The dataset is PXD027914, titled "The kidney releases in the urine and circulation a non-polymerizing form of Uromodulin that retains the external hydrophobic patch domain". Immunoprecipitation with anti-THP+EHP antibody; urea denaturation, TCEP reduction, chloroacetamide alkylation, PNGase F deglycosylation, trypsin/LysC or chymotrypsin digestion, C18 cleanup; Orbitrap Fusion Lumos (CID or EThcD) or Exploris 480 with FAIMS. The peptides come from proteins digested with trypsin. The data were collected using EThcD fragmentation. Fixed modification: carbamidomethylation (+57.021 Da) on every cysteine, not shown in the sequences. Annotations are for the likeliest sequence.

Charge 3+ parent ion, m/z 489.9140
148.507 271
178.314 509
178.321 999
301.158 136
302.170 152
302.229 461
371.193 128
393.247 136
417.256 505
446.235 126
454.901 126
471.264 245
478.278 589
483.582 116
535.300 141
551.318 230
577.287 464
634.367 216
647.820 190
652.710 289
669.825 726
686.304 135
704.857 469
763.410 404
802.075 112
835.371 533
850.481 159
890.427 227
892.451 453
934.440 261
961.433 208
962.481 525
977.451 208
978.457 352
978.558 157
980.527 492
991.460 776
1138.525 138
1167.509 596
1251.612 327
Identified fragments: 302.229 -> c2; 417.256 -> c3; 478.278 -> z4; 535.300 -> z5; 551.318 -> y5; 577.287 -> c4; 634.367 -> z6; 669.825 -> c11^2; 763.410 -> z7; 835.371 -> c6; 892.451 -> z8; 934.440 -> c7; 991.460 -> c8; 1138.525 -> c9; 1167.509 -> z10; 1251.612 -> c10
Best candidate: RKDCEEVGFISK
Conf.: 50%
Alternatives: RKDCEEVGFLSK (prob. 50%)
Precursor neutral mass: 1466.720 Da